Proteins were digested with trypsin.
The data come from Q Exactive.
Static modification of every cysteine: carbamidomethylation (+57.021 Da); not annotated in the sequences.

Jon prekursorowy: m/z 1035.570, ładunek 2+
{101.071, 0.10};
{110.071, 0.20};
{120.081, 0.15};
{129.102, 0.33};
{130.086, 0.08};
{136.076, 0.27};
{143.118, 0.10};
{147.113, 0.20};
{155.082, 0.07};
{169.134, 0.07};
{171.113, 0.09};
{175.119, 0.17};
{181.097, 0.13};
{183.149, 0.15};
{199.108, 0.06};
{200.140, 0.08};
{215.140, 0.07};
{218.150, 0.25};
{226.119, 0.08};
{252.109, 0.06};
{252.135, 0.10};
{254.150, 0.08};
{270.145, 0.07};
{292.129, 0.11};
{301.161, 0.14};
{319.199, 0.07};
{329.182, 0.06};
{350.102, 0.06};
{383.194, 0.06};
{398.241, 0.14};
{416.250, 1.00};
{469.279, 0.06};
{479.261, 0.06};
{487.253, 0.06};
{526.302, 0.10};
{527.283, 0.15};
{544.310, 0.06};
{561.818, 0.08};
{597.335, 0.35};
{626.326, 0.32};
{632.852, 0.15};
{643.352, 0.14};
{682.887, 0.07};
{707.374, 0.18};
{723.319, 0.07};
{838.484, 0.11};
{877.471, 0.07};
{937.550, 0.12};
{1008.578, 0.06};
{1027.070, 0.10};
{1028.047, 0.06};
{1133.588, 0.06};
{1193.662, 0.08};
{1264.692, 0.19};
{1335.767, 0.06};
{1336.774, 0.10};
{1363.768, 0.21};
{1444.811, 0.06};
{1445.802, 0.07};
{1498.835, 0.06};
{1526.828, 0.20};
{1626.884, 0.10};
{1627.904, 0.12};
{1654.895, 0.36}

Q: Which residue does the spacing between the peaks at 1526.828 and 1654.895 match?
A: The observed gap, 128.067, agrees with the residue mass of glutamine (Q), 128.059.

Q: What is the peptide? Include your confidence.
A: SGRPLDVLVANAAVYQPTAK [almost certain]

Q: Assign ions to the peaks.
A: 101.071 [imm. Q], 129.102 [y1-H2O], 130.086 [y1-NH3], 136.076 [imm. Y], 143.118 [internal VA-CO], 147.113 [y1], 171.113 [internal VA], 181.097 [internal PT-H2O], 199.108 [internal PT], 200.140 [y2-H2O], 218.150 [y2], 226.119 [internal QP], 252.135 [internal PTA-H2O], 270.145 [internal PTA], 292.129 [internal YQ], 301.161 [b3], 319.199 [y3], 398.241 [y4-H2O], 416.250 [y4], 526.302 [y5-H2O], 527.283 [y5-NH3], 544.310 [y5], 561.818 [b11++], 597.335 [b12++], 626.326 [b6], 632.852 [b13++], 707.374 [y6], 838.484 [b8], 877.471 [y8], 937.550 [b9], 1008.578 [b10], 1027.070 [p-NH3++], 1133.588 [y11], 1193.662 [b12], 1264.692 [b13], 1335.767 [a14], 1363.768 [b14], 1444.811 [y14], 1445.802 [y14 13C], 1498.835 [a15], 1526.828 [b15], 1654.895 [b16]